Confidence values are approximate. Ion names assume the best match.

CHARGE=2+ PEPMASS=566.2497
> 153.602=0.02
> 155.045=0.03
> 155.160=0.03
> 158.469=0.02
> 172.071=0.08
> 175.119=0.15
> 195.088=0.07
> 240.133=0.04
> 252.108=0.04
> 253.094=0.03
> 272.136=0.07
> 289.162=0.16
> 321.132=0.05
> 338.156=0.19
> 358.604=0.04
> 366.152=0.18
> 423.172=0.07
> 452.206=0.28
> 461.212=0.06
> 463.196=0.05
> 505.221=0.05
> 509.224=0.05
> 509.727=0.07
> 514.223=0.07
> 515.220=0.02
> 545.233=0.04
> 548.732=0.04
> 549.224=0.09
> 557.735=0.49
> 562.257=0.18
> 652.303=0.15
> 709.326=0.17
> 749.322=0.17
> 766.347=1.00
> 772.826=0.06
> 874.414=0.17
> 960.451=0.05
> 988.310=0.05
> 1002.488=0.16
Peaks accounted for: 289.162 = y2+ +RN, 461.212 = y4+ +GD, 562.257 = y5+ +T, 709.326 = y6+ +F, 766.347 = y7+ +G, 452.206 = y8++ +H, 509.224 = y10++ +GG, 172.071 = b2+ +NG, 366.152 = b4+ +GH, 423.172 = b5+ +G, 272.136 = y2-NH3+, 545.233 = y5-NH3+, 749.322 = y7-NH3+, 155.045 = b2-NH3+, 338.156 = a4+, 557.735 = prec-NH3++, 195.088 = internal GH, 252.108 = internal GGH
Shortlist:
- NGGHGFTGDRN, probability 99%
Calculated mass: 1130.4853 Da | Mass error: -0.4 ppm | Explained intensity: 71% | Backbone bonds with an ion: 8 of 10 | Observed mass: 1130.485 Da | Residues the ladder does not order: G8-D9, R10-N11

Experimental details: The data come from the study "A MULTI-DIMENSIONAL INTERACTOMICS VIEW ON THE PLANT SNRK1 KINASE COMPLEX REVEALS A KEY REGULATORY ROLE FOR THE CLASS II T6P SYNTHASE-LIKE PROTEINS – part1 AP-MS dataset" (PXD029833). Sample species: Arabidopsis thaliana. Digestion protease: trypsin.